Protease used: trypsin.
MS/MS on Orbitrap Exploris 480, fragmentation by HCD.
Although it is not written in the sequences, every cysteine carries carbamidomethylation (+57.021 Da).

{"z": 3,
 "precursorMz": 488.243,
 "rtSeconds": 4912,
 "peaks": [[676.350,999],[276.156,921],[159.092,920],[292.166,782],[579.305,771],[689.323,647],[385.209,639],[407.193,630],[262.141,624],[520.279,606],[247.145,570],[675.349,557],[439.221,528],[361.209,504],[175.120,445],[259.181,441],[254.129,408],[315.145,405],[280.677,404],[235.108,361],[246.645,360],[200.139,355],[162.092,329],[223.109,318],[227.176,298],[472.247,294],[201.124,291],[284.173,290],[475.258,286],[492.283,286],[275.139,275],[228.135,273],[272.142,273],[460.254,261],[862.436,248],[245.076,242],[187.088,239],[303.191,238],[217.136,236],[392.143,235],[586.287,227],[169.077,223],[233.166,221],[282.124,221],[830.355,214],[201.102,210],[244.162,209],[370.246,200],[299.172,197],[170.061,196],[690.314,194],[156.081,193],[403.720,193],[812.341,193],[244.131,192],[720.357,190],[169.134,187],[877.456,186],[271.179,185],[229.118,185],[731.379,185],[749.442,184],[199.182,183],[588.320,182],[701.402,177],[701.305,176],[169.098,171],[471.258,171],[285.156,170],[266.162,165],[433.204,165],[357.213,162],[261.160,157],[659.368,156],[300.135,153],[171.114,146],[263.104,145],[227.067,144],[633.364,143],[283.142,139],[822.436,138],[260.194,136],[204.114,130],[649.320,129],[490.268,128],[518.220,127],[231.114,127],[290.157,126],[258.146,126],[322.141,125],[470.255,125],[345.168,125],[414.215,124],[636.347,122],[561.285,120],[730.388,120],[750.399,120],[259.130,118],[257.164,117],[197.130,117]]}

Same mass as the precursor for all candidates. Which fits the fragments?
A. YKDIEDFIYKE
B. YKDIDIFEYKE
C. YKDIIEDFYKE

C

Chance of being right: 99%
Annotated peaks: y2-H2O 258.146 | y2-NH3 259.130 | b2-NH3 275.139 | y2 276.156 | b2 292.166 | b3 407.193 | y3 439.221 | a4 492.283 | b4 520.279 | y4 586.287 | b5 633.364 | b10-H2O^2+ 649.320 | y5 701.305 | y6-H2O 812.341 | y6 830.355